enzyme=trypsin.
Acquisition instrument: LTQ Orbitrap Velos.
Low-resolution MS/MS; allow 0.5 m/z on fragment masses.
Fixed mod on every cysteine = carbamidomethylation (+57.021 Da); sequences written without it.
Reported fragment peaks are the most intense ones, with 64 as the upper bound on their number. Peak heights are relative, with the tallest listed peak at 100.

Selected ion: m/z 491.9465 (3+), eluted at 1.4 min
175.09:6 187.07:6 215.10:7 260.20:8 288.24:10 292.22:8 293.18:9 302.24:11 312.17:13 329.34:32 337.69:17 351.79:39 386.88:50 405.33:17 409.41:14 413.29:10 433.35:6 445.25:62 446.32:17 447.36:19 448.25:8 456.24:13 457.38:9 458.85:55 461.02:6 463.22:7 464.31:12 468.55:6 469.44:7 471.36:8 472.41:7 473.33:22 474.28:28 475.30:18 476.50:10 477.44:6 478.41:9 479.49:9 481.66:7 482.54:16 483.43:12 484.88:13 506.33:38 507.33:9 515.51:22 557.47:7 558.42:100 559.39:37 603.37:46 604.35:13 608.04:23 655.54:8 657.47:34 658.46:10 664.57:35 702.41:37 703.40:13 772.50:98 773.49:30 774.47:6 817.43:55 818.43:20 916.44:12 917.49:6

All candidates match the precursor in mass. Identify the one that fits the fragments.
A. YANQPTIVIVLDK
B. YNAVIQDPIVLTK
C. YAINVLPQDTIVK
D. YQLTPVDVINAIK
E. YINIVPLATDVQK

Answer: D (YQLTPVDVINAIK). Ion matches (b and y): 3 for A, 3 for B, 6 for C, 16 for D and 3 for E.

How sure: very high, 99%
Ion assignments: 260.20 = y2, 292.22 = b2, 329.34 = y6 2+, 351.79 = b6 2+, 386.88 = y7 2+, 405.33 = b3, 409.41 = b7 2+, 445.25 = y4, 446.32 = y4 isotope, 458.85 = b8 2+, 484.88 = y9 2+, 506.33 = b4, 507.33 = b4 isotope, 515.51 = b9 2+, 558.42 = y5, 559.39 = y5 isotope, 603.37 = b5, 604.35 = b5 isotope, 608.04 = b11 2+, 655.54 = b12-H2O 2+, 657.47 = y6, 658.46 = y6 isotope, 664.57 = b12 2+, 702.41 = b6, 703.40 = b6 isotope, 772.50 = y7, 773.49 = y7 isotope, 817.43 = b7, 818.43 = b7 isotope, 916.44 = b8, 917.49 = b8 isotope